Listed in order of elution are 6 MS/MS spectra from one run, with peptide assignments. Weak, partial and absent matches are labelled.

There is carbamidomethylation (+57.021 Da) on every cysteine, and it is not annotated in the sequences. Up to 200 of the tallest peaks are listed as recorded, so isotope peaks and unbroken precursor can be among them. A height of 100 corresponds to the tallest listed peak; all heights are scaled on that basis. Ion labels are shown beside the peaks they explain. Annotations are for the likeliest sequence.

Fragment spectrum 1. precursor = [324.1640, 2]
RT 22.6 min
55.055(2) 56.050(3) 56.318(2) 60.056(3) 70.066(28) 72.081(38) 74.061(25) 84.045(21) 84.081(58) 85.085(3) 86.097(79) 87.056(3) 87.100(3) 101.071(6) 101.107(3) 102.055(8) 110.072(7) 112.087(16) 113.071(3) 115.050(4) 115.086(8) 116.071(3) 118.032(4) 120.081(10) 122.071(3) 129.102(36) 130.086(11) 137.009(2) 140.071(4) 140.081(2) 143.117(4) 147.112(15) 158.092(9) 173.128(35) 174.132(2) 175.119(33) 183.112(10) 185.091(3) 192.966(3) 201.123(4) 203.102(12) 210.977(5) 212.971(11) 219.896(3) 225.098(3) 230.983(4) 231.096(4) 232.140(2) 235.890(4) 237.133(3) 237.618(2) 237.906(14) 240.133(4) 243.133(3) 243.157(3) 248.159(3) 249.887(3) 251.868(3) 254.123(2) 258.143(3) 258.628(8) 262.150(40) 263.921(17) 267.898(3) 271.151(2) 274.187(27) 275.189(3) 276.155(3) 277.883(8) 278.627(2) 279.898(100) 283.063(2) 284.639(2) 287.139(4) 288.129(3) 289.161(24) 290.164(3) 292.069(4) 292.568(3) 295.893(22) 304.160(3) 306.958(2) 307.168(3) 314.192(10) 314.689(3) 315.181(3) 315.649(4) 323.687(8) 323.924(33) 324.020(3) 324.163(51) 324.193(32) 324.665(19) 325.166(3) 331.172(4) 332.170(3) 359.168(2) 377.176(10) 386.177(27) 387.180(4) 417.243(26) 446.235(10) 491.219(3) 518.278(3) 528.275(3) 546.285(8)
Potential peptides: no reliable match

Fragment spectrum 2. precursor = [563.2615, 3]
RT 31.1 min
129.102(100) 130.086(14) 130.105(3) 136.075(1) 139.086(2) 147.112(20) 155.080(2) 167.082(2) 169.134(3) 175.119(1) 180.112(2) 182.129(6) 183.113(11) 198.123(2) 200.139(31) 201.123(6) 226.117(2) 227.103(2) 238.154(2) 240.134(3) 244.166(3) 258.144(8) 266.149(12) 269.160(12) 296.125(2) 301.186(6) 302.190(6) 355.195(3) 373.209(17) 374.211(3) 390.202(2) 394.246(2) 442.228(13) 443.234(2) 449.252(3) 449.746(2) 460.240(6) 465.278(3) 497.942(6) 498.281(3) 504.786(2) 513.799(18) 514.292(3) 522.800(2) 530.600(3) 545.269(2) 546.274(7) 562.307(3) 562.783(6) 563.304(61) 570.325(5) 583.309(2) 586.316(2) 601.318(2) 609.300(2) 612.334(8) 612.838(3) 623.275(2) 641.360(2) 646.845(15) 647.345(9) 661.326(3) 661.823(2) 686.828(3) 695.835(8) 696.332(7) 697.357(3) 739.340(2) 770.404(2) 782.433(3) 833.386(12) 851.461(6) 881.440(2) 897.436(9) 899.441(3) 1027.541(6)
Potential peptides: unidentified

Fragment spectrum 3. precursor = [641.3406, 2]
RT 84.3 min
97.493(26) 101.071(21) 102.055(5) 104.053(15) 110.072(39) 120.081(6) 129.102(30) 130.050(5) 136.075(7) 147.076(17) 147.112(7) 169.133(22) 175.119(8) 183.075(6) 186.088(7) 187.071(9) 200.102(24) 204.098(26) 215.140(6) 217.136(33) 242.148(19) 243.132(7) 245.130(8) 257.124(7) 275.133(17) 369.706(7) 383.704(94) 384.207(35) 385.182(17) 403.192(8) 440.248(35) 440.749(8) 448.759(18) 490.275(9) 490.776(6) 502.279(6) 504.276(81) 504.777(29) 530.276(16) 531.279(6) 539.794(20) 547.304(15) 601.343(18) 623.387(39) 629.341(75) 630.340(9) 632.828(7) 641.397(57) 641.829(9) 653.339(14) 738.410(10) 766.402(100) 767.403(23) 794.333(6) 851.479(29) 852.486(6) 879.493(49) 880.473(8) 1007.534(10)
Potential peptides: no reliable match

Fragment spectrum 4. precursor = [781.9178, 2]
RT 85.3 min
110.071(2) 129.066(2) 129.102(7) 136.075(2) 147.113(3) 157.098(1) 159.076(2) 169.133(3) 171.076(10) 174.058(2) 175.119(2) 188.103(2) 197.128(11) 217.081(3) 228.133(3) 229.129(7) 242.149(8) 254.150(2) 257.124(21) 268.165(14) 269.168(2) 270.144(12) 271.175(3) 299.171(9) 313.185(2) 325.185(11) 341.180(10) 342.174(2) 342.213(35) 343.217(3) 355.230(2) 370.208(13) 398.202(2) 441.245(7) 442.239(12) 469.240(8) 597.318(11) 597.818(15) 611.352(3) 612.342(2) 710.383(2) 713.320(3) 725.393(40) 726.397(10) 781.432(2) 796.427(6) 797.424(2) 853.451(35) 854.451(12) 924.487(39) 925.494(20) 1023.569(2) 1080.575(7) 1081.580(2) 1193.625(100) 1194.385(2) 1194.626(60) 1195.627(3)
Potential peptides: unidentified

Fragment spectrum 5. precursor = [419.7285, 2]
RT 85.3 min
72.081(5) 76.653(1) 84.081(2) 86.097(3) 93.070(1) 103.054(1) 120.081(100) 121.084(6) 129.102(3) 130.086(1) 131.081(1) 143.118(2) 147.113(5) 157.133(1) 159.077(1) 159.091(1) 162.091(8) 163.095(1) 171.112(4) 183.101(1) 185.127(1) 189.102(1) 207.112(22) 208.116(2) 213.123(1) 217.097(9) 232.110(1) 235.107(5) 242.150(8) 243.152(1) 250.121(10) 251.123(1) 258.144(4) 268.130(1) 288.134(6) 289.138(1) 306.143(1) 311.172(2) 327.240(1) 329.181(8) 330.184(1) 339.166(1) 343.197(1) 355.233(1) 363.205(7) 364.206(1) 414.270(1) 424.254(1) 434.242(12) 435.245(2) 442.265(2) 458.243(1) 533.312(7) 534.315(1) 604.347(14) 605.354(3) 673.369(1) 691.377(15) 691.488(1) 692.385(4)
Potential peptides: unassigned

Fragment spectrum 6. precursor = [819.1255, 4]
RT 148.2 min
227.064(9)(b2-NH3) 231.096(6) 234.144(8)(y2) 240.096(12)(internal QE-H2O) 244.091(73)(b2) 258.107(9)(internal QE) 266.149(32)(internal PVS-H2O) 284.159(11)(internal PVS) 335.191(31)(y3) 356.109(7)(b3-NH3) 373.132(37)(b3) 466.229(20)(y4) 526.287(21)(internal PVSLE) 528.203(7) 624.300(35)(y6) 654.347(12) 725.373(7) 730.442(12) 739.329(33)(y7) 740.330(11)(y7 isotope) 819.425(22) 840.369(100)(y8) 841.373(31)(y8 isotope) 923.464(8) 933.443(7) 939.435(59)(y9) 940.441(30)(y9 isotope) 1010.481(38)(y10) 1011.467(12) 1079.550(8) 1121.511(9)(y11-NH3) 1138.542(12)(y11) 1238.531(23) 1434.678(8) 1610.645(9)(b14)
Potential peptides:
- DQEPTTDMSKQDSFPVSLEQAVTDSAMTSK	90%

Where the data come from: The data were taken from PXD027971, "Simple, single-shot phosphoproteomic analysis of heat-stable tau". Organisms in this study: Macaca mulatta and Rattus norvegicus. Recorded for this sample: material: dorsolateral prefrontal cortex; time: 28.6 years of age; age group: aged; extract: heat-stable fraction, total lysate (unenriched). Digest: trypsin. MS used: Q Exactive.